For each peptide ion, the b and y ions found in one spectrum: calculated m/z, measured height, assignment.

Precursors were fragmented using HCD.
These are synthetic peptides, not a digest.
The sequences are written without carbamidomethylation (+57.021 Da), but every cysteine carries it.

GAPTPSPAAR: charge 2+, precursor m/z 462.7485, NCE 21
129.066 1 b2
226.119 1 b3
299.669 6 y6 2+
327.166 6 b4
398.719 100 y8 2+
598.331 32 y6
699.378 3 y7
796.431 3 y8

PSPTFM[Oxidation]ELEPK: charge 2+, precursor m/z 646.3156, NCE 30
147.113 5 y1
185.092 25 b2
244.166 44 y2
373.208 3 y3
383.193 1 b4
455.223 1 y7 2+
486.292 4 y4
505.747 3 y8 2+
554.273 100 y9 2+
597.789 12 y10 2+
615.335 3 y5
762.370 6 y6
909.439 14 y7
919.423 2 b8
1010.486 12 y8
1048.466 6 b9
1107.539 32 y9
1194.571 9 y10

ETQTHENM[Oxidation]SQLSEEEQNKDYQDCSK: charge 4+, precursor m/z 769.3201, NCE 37
147.113 28 y1
231.098 20 b2
234.145 44 y2
394.175 76 y3
494.195 8 b8 2+
509.202 55 y4
579.248 33 y9 2+
637.261 28 y5
643.278 12 y10 2+
707.799 16 y11 2+
726.305 26 b6
772.320 29 y12 2+
800.324 77 y6
836.841 20 y13 2+
840.348 23 b7
872.359 15 y21 3+
880.357 100 y14 2+
915.351 73 y7
936.899 52 y15 2+
987.384 11 b8
1043.446 30 y8
1044.445 21 y17 2+
1074.416 17 b9
1157.489 36 y9
1202.474 10 b10
1285.548 6 y10
1414.590 7 y11

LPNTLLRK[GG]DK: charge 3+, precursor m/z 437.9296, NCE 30
147.113 5 y1
211.144 3 b2
262.140 1 y2
330.693 2 y4 2+
387.235 2 y5 2+
426.235 1 b4
443.777 3 y6 2+
494.301 16 y7 2+
504.278 3 y3
551.322 54 y8 2+
599.849 100 y9 2+
660.379 4 y4
773.463 6 y5
886.547 4 y6
987.595 6 y7
1101.637 3 y8

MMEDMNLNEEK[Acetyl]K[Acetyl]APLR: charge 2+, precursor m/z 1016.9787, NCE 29
175.119 17 y1
263.088 26 b2
288.203 2 y2
385.256 100 y3
392.131 11 b3
456.293 68 y4
507.158 30 b4
626.398 35 y5
638.198 8 b5
752.241 7 b6
796.504 30 y6
865.325 11 b7
925.547 34 y7
979.368 1 b8
1054.589 36 y8
1168.632 91 y9
1281.716 35 y10
1395.759 35 y11
1526.800 9 y12
1641.827 8 y13
1770.869 2 y14

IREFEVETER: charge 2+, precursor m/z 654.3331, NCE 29
175.119 93 y1
270.192 25 b2
399.235 18 b3
405.209 55 y3
534.252 13 y4
597.791 18 y9 2+
633.320 65 y5
675.346 56 b5
762.363 18 y6
774.414 26 b6
903.457 73 b7
909.431 43 y7
1004.505 18 b8
1038.474 100 y8
1133.547 72 b9

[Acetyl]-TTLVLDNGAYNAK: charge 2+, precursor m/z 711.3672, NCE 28
147.113 20 y1
218.150 8 y2
245.113 7 b2
312.161 14 y6 2+
332.193 13 y3
358.197 100 b3
457.266 59 b4
495.256 14 y4
566.293 3 y5
570.350 6 b5
623.315 13 y6
737.358 21 y7
852.385 42 y8
856.441 10 b8
965.469 96 y9
1064.537 40 y10
1177.621 4 y11

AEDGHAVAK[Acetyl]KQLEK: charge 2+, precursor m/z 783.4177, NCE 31
147.113 24 y1
276.155 12 y2
389.239 40 y3
510.194 60 b5
517.298 35 y4
528.824 7 y9 2+
581.231 100 b6
589.302 24 b11 2+
597.354 51 y10 2+
625.864 73 y11 2+
645.393 28 y5
645.844 22 b12 2+
680.300 71 b7
683.378 62 y12 2+
710.365 29 b13 2+
751.337 39 b8
815.499 29 y6
886.536 92 y7
921.442 66 b9
985.604 89 y8
1049.537 23 b10
1056.641 96 y9
1177.596 10 b11
1290.680 23 b12